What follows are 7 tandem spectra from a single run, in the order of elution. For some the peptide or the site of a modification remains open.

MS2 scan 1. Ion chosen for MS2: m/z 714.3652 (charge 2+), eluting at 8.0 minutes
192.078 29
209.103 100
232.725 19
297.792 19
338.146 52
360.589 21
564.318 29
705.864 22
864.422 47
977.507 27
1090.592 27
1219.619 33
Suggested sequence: AHELLHTTYSQK
Match confidence: 90%
Protein match: Ferredoxin (CPZ25_017175, A0A4V1GME3) | Species: Eubacterium maltosivorans | Order taken from the database: A1-H2, H6-K12
Assigned peaks: b2 (209.103), b3 (338.146), b5 (564.318), y7 (864.422), y8 (977.507), y9 (1090.592)

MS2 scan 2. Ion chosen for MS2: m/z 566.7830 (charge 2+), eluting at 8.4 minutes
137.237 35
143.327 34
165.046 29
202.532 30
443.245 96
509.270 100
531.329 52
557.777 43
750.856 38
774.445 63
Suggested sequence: DDQDKLKDR
Match confidence: 90%
Protein match: Glutamate decarboxylase (CPZ25_017700, A0A4P9CDW7) | Species: Eubacterium maltosivorans | Order taken from the database: D2-Q3, D4-K5, L6-R9
Assigned peaks: y7-NH3²⁺ (443.245), y8²⁺ (509.270), y4 (531.329), p-H2O²⁺ (557.777), y6 (774.445)

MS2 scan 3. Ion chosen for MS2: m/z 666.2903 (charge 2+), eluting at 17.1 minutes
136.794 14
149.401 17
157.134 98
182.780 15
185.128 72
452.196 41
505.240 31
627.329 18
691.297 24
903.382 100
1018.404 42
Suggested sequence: ALEDPDGEWGDK
Match confidence: 90%
Protein match: Elongation factor Tu (tuf, A0A2A5TGZ6) | Species: Eubacterium maltosivorans | Order taken from the database: A1-L2, P5-D6, G7-E8, W9-K12
Assigned peaks: a2 (157.134), b2 (185.128), y8²⁺ (452.196), y4 (505.240), y6 (691.297), y8 (903.382), y9 (1018.404)

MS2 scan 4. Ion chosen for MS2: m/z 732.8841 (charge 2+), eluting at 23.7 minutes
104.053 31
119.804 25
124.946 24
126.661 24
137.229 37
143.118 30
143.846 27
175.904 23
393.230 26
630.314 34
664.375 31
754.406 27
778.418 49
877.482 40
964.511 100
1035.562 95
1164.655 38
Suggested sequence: GLMQASVNGVYVAR
Match confidence: 90%
Protein match: FAD-dependent oxidoreductase (CPZ25_013115, A0A4P9C9P2) | Species: Eubacterium maltosivorans | Order taken from the database: G1-Q4, G9-R14
Assigned peaks: imm(M) (104.053), a2 (143.118), y6 (664.375), y7 (778.418), y8 (877.482), y9 (964.511), y10 (1035.562)

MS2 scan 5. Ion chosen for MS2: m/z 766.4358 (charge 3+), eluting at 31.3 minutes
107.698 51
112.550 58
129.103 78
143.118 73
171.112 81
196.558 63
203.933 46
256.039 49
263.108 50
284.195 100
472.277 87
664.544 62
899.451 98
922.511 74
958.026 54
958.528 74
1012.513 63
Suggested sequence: GILVAPTVHGNLLIGPDASPVEK
Match confidence: 90%
Protein match: FAD/NAD(P)-binding oxidoreductase (CPZ25_007855, A0A4P9C7A4) | Species: Eubacterium maltosivorans | Order taken from the database: G1-I2, P6-L13, G15-S19, P20-K23
Assigned peaks: y1-H2O (129.103), a2 (143.118), b2 (171.112), b3 (284.195), y4 (472.277), y9 (899.451), y18²⁺ (922.511), y19²⁺ (958.026), y19²⁺+i (958.528), y10 (1012.513)

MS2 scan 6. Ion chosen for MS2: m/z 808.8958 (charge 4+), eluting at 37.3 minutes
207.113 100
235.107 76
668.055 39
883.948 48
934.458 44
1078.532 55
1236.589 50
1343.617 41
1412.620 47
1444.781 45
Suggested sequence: SFVAGADIGEMSSLTQAEGEAFGKKGNDIFR
Match confidence: 60%
Runners-up: none of these [40%]
Assigned peaks: a2 (207.113), b2 (235.107), y16²⁺ (883.948), y17²⁺ (934.458), y23²⁺ (1236.589)

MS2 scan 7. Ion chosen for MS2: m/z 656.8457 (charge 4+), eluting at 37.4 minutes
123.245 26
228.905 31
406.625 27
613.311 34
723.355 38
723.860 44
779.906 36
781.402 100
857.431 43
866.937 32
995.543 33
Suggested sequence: GRDAEAKLPDTAYGLATIYAITGEK
Match confidence: 60%
Runners-up: none of these [40%]
Assigned peaks: b12²⁺ (613.311), b14²⁺ (723.355), b14²⁺+i (723.860), b15²⁺ (779.906), y7 (781.402), b17-NH3²⁺ (857.431), y9 (995.543)

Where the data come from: Taxon: Eubacterium maltosivorans. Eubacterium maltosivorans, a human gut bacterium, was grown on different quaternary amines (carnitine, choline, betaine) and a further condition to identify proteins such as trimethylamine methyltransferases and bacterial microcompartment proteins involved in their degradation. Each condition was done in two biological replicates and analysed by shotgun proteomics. Cell pellets were sonicated, reduced (DTT), denatured (urea), alkylated (acrylamide), cleaned up by PAC on speedbeads, trypsin-digested overnight; peptides analysed by nanoLC-MS/MS on an Orbitrap Exploris 480. Sample conditions: material: cells; medium: basal medium with 2.5 g/L peptone and 2.5 g/L yeast extract; time: late exponential phase. The digestion used trypsin. Instrument used: Orbitrap Exploris 480. Fragmentation used: HCD.